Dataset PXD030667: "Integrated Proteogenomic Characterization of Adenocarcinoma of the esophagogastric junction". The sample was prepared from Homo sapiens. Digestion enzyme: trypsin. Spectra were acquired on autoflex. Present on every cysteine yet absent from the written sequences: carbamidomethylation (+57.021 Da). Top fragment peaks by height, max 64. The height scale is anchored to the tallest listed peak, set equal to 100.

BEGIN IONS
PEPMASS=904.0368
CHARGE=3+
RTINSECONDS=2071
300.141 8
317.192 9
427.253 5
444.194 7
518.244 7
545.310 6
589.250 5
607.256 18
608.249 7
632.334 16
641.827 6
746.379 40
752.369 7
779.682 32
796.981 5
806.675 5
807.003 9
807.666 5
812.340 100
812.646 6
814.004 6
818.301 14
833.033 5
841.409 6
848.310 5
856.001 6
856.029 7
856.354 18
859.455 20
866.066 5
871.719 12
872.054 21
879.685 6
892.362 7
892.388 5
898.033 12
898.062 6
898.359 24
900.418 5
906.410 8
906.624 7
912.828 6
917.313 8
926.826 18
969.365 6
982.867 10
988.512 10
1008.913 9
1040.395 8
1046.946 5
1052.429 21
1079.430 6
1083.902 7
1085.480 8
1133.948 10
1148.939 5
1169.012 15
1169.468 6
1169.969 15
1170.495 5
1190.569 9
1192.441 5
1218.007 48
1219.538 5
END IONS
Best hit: GSMPAYSGNNMDKS(+79.97)DSELNSEVAAR 80%; GSMPAYSGNNMDKSDS(+79.97)ELNSEVAAR 15%
Protein: Plasma membrane ascorbate-dependent reductase CYBRD1 (CYBRD1, Q53TN4)
Location: 247-271
Species: Homo sapiens
Labelled peaks, assuming the first: 317.19 = y3 | 444.19 = b5 | 545.31 = y5 | 589.25 = b6-H2O | 607.26 = b6 | 632.33 = y6 | 746.38 = y7 | 812.34 = y22^3 | 818.30 = b15^2 | 848.31 = b9-NH3 | 859.46 = y8 | 898.03 = precursor-H2O^3 | 898.36 = precursor-NH3^3 | 917.31 = b17-H2O^2 | 982.87 = b18^2 | 988.51 = y9 | 1008.91 = y18^2 | 1052.43 = y19^2 | 1133.95 = y20^2 | 1169.01 = y22-H3PO4^2 | 1169.47 = y21^2 | 1169.97 = y21^2 13C | 1190.57 = y11 | 1218.01 = y22^2 | 1219.54 = b24-H3PO4^2